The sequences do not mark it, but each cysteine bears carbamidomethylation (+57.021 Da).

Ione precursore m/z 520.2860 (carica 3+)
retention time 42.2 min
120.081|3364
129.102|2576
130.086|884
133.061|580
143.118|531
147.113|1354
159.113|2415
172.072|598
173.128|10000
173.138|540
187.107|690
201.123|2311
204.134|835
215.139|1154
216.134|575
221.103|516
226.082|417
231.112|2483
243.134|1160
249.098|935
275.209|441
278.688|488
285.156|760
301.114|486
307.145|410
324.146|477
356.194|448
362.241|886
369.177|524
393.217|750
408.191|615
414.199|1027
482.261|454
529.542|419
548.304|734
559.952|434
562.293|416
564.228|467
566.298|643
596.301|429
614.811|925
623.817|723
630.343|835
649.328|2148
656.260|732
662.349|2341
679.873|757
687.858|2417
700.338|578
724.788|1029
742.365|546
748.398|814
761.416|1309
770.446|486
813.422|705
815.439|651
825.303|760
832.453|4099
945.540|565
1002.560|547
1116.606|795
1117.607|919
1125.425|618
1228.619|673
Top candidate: TVIENGIAVNGESKK (prob. 99%)
Modifications: none
Elemental formula: C66H115N19O24
Mass error: -0.0 ppm
Bond coverage: 11 of 14
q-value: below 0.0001
Species: Trichoplusia ni
Observed mass: 1557.836 Da
Peak identities: {"129.10": "y1-H2O", "130.09": "y1-NH3", "147.11": "y1", "172.07": "int(NG)", "173.13": "a2", "201.12": "b2", "215.14": "int(IE-CO)", "216.13": "int(SK)", "243.13": "int(IE)", "275.21": "y2", "285.16": "int(NGI)", "301.11": "int(ENG)", "356.19": "int(NGIA)", "362.24": "y3", "414.20": "int(IENG)", "548.30": "y5", "596.30": "b6-H2O", "614.81": "y12-NH3++", "662.35": "y6", "679.87": "y13++", "761.42": "y7", "832.45": "y8", "945.54": "y9", "1002.56": "y10", "1116.61": "y11", "1117.61": "y11 13C", "1228.62": "y12-NH3"}

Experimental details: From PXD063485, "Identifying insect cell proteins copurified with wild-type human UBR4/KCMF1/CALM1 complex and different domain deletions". The sample is from Trichoplusia ni. Sample details: strain: High Five cells; material: purified recombinant human UBR4/KCMF1/CALM1 complex with copurified insect proteins; extract: HisTrap affinity and size-exclusion purification. Digestion enzyme: trypsin. Mass spectrometer Orbitrap Exploris 480, fragmentation HCD.